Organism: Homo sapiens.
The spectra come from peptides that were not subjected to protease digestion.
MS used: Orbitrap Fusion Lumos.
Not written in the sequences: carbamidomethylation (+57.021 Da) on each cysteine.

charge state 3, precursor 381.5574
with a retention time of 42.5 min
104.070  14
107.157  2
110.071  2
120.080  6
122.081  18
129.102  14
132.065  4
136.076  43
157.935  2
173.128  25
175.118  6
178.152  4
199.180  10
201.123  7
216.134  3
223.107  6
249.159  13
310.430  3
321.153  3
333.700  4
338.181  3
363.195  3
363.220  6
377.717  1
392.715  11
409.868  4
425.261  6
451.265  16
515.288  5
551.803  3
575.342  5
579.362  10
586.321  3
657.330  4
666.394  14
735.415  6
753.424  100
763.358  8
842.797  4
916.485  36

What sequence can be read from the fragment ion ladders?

Charge 3+ and m/z 381.5574 put the neutral mass of the precursor at 1141.650 Da.

In the y series, reading runs from the C-terminus and begins at water plus a proton (19.018):
y1 175.118: +156.100 = R
y2 338.181: +163.063 = Y
y3 451.265: +113.084 = L/I
y4 579.362: +128.097 = K
y5 666.394: +87.032 = S
y6 753.424: +87.030 = S
y7 916.485: +163.061 = Y
Delta mass, final y ion to intact peptide (MH+): 226.17 = maybe L/I + L/I

What the steps support is <gap 226.17>YSSKLYR; they leave the rest open. Mass does not tell L from I, so L stands for either.

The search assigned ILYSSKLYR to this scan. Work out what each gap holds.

- IL: calculated 226.168, observed 226.17
Its calculated mass is 1141.650 Da, and the precursor gives 1141.650.

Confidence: 0.99
Ions assigned:
| m/z | ion |
|---|---|
| 175.118 | y1 |
| 338.181 | y2 |
| 451.265 | y3 |
| 579.362 | y4 |
| 666.394 | y5 |
| 333.700 | y5^2 |
| 753.424 | y6 |
| 916.485 | y7 |
| 515.288 | y8^2 |
| 321.153 | y2-NH3 |
| 735.415 | y6-H2O |
| 199.180 | a2 |
| 216.134 | int(SK) |
| 136.076 | imm. Y |